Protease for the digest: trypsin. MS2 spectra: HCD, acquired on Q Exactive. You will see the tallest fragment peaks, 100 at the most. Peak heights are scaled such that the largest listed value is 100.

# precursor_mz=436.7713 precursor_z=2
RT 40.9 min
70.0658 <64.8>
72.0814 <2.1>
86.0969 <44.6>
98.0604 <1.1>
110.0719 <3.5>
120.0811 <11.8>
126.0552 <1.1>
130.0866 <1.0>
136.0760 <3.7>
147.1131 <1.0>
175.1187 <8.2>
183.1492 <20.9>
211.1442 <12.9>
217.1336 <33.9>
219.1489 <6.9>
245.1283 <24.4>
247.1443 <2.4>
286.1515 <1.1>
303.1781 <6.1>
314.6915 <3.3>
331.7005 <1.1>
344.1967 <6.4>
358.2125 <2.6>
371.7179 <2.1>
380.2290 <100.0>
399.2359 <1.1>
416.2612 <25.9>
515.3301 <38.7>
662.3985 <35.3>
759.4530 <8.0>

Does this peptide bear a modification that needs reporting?
No, nothing to report.

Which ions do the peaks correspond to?
- 175.1187: y1
- 303.1781: y2
- 416.2612: y3
- 515.3301: y4
- 662.3985: y5
- 331.7005: y5++
- 759.4530: y6
- 380.2290: y6++
- 211.1442: b2
- 358.2125: b3
- 286.1515: y2-NH3
- 399.2359: y3-NH3
- 371.7179: y6-NH3++
- 183.1492: a2
- 217.1336: internal-PF-CO
- 219.1489: internal-FV-CO
- 245.1283: internal-PF
- 247.1443: internal-FV
- 344.1967: internal-PFV
- 70.0658: Imm-P
- 72.0814: Imm-V
- 86.0969: Imm-L/I
- 120.0811: Imm-F

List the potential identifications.
LPFVLQR 99%

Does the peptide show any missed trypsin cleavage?
No.

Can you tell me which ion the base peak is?
The peak at m/z 380.2290 is assigned to y6++, which represents the last 6 residues (PFVLQR), charge 2+.

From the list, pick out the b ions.
b2 and b3.

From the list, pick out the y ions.
y1, y2, y3, y4, y5 and y6.